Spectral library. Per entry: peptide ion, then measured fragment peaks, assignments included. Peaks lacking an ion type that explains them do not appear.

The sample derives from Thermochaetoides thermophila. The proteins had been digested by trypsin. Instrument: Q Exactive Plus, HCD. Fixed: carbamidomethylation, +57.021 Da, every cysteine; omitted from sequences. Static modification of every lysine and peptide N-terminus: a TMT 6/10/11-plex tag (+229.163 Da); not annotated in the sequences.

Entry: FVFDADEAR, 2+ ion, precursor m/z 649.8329
(102.055; 8.4) (immonium E)
(120.080; 23.7) (immonium F)
(158.092; 14.6) (y1-NH3)
(175.119; 45.9) (y1)
(229.129; 13.8) (y2-NH3)
(230.170; 83.4) (intact tag)
(246.155; 82.8) (y2)
(349.242; 19.0) (a1)
(375.197; 80.2) (y3)
(377.237; 39.3) (b1)
(448.314; 8.9) (a2)
(476.305; 33.7) (b2)
(561.262; 85.3) (y5)
(623.376; 18.2) (b3)
(640.823; 7.6) (parent-H2O++)
(676.288; 9.0) (y6)
(738.401; 93.8) (b4)
(809.438; 16.4) (b5)
(823.357; 27.4) (y7)
(922.425; 35.2) (y8)
(924.465; 100.0) (b6)
(1025.507; 9.5) (a7)
(1053.508; 51.5) (b7)
(1124.536; 12.7) (b8)
Reliability: firm

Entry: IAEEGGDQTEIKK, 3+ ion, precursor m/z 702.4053
(230.170; 72.3) (intact tag)
(315.258; 20.0) (a1)
(343.253; 44.4) (b1)
(367.270; 4.7) (y2++)
(376.274; 27.3) (y1)
(414.290; 17.3) (b2)
(423.811; 26.1) (y3++)
(488.334; 9.7) (y4++)
(538.857; 13.2) (y5++)
(543.332; 23.7) (b3)
(593.883; 6.4) (y6-H2O++)
(594.374; 13.8) (y6-NH3++)
(602.886; 82.8) (y6++)
(672.377; 24.5) (b4)
(688.912; 8.0) (y8++)
(696.402; 26.7) (parent-H2O+++)
(696.735; 48.6) (parent-NH3+++)
(717.419; 31.7) (y9++)
(729.396; 7.1) (b5)
(733.532; 17.9) (y2)
(772.937; 4.9) (y10-H2O++)
(781.941; 22.7) (y10++)
(786.413; 14.4) (b6)
(837.459; 5.0) (y11-H2O++)
(846.465; 20.1) (y11++)
(846.612; 11.3) (y3)
(865.472; 18.2) (b12++)
(873.472; 4.6) (y12-NH3++)
(881.981; 100.0) (y12++)
(901.445; 72.2) (b7)
(975.655; 9.2) (y4)
(1029.507; 9.6) (b8)
(1076.704; 7.2) (y5)
(1130.542; 5.1) (b9)
(1259.595; 11.5) (b10)
Reliability: firm

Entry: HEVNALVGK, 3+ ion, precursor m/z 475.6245
(110.071; 8.3) (immonium H)
(158.092; 3.2) (int NA-CO)
(186.087; 2.4) (int NA)
(230.170; 24.7) (intact tag)
(248.639; 5.8) (b2++)
(298.173; 11.6) (b3++)
(346.189; 4.0) (b4-H2O++)
(346.684; 2.1) (b4-NH3++)
(355.194; 88.0) (b4++)
(367.228; 11.0) (b1)
(376.275; 16.5) (y1)
(382.199; 2.5) (b5-NH3++)
(390.712; 47.9) (b5++)
(433.296; 100.0) (y2)
(468.275; 2.5) (a2)
(496.270; 23.6) (b2)
(532.364; 83.2) (y3)
(595.339; 18.1) (b3)
(645.449; 13.0) (y4)
(709.382; 26.3) (b4)
(716.487; 3.5) (y5)
(752.423; 8.1) (a5)
(780.419; 40.1) (b5)
(830.529; 1.9) (y6)
(865.509; 3.1) (a6)
(876.478; 2.0) (b6-NH3)
(893.502; 11.0) (b6)
Reliability: firm

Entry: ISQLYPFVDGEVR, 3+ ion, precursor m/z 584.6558
(120.081; 2.7) (immonium F)
(136.075; 83.2) (immonium Y)
(175.119; 8.2) (y1)
(217.133; 18.9) (int PF-CO)
(230.170; 5.9) (intact tag)
(245.128; 13.2) (int PF)
(274.187; 13.9) (y2)
(315.259; 2.7) (a1)
(343.253; 6.8) (b1)
(344.195; 2.5) (int PFV)
(412.275; 2.0) (b2-H2O)
(430.285; 6.5) (b2)
(459.222; 3.5) (int PFVD)
(459.737; 10.3) (y8++)
(460.251; 34.4) (y4)
(530.348; 7.3) (a3)
(540.334; 5.6) (b3-H2O)
(558.344; 88.9) (b3)
(575.277; 21.3) (y5)
(643.433; 16.4) (a4)
(645.287; 3.4) (int PFVDGE)
(671.428; 99.5) (b4)
(674.346; 33.0) (y6)
(806.496; 8.5) (a5)
(821.410; 26.9) (y7)
(834.491; 28.9) (b5)
(901.443; 3.7) (y8-NH3)
(914.512; 3.7) (b6-NH3)
(918.466; 100.0) (y8)
(1081.529; 3.7) (y9)
Reliability: firm